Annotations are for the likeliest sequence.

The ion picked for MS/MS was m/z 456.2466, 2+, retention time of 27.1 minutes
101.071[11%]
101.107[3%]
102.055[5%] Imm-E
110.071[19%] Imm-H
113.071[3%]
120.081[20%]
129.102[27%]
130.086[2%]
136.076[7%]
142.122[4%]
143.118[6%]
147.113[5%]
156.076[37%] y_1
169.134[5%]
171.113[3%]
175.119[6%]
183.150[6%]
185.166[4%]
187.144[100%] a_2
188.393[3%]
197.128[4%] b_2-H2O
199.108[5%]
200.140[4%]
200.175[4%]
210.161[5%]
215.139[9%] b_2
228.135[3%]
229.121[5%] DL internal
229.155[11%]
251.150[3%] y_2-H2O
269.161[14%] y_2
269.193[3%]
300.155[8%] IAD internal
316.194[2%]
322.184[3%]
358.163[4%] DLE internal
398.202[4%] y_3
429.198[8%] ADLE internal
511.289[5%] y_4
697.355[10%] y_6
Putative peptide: TIADLELH
Chance of being right: 99%
PTMs: none | Elemental formula: C40H66N10O14 | Calculated mass: 910.4760 Da | Mass error: +2.9 ppm | Intensity explained: 60% | Bonds covered: 5 of 7 | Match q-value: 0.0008 | Precursor neutral mass: 910.479 Da | Stretches of unproven order: T1-I2, A3-D4

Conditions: Proteins were proteolysed with trypsin. The measurements used Orbitrap Exploris 240 as the mass spectrometer and HCD for fragmentation.